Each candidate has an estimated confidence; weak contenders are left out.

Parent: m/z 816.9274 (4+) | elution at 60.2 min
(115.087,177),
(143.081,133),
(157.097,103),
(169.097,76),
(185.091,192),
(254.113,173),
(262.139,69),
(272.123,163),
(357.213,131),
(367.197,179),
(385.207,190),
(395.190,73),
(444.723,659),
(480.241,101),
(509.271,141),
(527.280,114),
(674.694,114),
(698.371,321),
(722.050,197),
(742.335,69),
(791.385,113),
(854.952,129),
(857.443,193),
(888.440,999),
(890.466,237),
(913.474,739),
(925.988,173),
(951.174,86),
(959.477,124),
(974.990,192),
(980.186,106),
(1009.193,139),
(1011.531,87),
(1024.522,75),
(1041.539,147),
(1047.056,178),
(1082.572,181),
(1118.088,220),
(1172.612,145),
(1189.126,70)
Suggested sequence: AAPSSLPAPEPAKVPEREPPAAAAAPSSQQVDK
Reliability: 0.99
Mods: none | Calculated monoisotopic mass: 3263.6786 Da | Precursor mass error: +0.6 ppm | Bond coverage: 16 of 32 | Protein: MI domain-containing protein (AXG93_960s1220, A0A176VG49) | Residues: 645-677 | Residues the ladder does not order: P7-A8, P9-K13, P15-P20, S27-V31, D32-K33
Peak identities:
a2: 115.087
b2: 143.081
int. PS-CO: 157.097
int. AP: 169.097
int. PS: 185.091
int. PSS-H2O: 254.113
y2: 262.139
int. PSS: 272.123
int. PSSL: 385.207
int. PAPE: 395.190
y8^2: 444.723
y9^2: 480.241
b6-H2O: 509.271
b6: 527.280
b20^3: 674.694
b21^3: 698.371
b22^3: 722.050
y7: 791.385
y25^3: 857.443
y8: 888.440
y27^3: 913.474
y28^3: 951.174
y9: 959.477
y19^2: 974.990
y29^3: 980.186
y30^3: 1009.193
b20^2: 1011.531
y20^2: 1024.522
y31^3: 1041.539
b21^2: 1047.056
b22^2: 1082.572
b23^2: 1118.088
b25^2: 1189.126

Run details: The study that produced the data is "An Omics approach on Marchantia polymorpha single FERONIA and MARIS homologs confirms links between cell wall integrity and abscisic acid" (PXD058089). The sample material stems from Marchantia polymorpha. Experimental condition: run type: fraction series; material: thallus with rhizoids; pooled conditions: Tak-1, Tak-2, Mpfer-1, Mpmri-1; extract: strong cation exchange fractionation; fraction: SCX fraction 6. Proteolysis was carried out with trypsin. Precursors were fragmented using HCD; instrument: Q Exactive Plus.